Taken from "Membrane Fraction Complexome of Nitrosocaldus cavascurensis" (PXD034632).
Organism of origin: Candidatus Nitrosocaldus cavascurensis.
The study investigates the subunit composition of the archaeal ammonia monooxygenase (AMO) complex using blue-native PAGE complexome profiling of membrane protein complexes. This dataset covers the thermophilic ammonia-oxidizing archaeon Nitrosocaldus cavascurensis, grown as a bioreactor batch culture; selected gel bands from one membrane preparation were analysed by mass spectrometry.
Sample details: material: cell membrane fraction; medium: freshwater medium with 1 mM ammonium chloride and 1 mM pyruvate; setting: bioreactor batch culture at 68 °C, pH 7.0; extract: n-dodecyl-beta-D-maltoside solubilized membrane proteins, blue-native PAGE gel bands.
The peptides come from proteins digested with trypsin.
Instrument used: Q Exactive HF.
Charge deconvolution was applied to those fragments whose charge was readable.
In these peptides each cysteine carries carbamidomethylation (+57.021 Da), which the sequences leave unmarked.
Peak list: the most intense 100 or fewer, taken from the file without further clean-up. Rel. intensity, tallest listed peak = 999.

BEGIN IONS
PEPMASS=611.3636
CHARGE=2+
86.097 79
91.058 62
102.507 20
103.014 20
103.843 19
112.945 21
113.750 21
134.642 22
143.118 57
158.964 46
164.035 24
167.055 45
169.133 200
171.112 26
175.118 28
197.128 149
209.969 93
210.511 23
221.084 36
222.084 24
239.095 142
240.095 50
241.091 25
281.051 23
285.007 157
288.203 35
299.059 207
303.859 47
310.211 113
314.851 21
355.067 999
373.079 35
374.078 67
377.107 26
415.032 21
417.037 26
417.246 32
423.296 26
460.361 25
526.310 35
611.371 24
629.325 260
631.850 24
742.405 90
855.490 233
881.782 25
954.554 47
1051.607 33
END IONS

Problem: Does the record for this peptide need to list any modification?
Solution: Modifications to report: none.

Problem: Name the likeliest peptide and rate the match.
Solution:
  GIPVLLPDELR (0.99)

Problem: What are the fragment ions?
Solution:
175.118  y1+
288.203  y2+
417.246  y3+
629.325  y5+
742.405  y6+
855.490  y7+
954.554  y8+
1051.607  y9+
526.310  y9++
171.112  b2+
143.118  a2+
611.371  prec++
310.211  internal-IPV
423.296  internal-IPVL
86.097  L/I immonium

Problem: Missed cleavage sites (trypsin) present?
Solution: Missed sites: 0.

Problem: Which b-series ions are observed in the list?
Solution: b2.

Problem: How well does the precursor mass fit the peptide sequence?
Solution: m/z (calc) = 611.3637; error = -0.2 ppm.